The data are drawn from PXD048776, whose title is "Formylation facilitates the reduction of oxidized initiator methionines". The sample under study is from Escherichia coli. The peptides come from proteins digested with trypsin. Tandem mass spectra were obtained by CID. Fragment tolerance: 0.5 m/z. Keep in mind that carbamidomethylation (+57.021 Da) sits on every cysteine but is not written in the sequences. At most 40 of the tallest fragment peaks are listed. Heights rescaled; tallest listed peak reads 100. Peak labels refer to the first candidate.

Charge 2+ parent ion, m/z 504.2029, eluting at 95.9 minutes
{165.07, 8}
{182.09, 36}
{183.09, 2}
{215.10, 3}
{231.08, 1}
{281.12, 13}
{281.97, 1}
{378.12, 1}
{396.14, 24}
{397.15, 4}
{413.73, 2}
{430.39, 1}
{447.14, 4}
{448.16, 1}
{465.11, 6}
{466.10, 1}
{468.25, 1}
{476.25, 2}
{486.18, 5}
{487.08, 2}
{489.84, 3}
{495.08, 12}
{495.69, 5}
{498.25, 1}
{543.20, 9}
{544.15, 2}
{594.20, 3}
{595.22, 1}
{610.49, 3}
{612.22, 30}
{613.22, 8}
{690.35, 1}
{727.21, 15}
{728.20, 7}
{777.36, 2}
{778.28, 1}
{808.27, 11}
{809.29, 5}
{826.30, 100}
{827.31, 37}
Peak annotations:
y1 +Y	182.09
y2 +V	281.12
y3 +D	396.14
y4 +F	543.20
b2 +DD	231.08
b4 +SF	465.11
b5 +F	612.22
b6 +D	727.21
b7 +V	826.30
y1-NH3	165.07
b4-H2O	447.14
b5-H2O	594.20
b7-H2O	808.27
parent-H2O++	495.08
y3 iso1	397.15
b4-H2O iso1	448.16
b4 iso1	466.10
y4 iso1	544.15
b5-H2O iso1	595.22
b5 iso1	613.22
b6 iso1	728.20
b7 iso1	827.31
Peptide call: DDSFFDVY - almost certain, 99%
PTMs: none; Chemical formula: C47H58N8O17; Error: -0.7 ppm; Bond coverage: 5 of 7; Protein: Tryptophanase (tnaA, Q8XB34); Protein positions: 284-291; Protein's organism: Escherichia coli; Specificity: one end was not made by the enzyme